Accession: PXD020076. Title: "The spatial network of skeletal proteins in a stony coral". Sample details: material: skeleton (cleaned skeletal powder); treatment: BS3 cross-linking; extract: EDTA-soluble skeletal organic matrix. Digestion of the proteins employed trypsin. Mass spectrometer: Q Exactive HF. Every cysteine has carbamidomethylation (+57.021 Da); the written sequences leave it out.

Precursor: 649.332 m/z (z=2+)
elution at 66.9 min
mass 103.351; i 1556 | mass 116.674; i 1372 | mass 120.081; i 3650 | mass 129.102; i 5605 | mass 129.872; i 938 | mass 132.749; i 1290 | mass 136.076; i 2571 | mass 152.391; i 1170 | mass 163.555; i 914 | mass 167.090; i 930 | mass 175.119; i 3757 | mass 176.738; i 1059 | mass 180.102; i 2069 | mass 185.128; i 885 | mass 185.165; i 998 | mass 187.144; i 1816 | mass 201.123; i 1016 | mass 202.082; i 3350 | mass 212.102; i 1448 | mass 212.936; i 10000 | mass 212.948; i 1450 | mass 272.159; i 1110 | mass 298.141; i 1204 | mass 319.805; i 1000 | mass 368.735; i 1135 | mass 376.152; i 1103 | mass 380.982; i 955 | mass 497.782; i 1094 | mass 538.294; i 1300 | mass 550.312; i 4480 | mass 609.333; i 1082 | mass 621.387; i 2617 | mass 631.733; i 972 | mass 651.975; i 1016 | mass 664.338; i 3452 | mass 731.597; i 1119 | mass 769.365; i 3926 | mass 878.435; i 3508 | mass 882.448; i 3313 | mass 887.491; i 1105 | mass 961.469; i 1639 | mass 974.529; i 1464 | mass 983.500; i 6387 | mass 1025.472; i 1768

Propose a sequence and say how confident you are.
SNLTLCAYTVR
ID confidence: high, 99%

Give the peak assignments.
* 175.119 = y1
* 538.294 = y4
* 609.333 = y5
* 769.365 = y6
* 882.448 = y7
* 983.500 = y8
* 202.082 = b2
* 298.141 = b3-NH3
* 136.076 = Y immonium

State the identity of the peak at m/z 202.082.
The ion at m/z 202.082 is b2, corresponding to the first 2 residues (SN), charge 1+.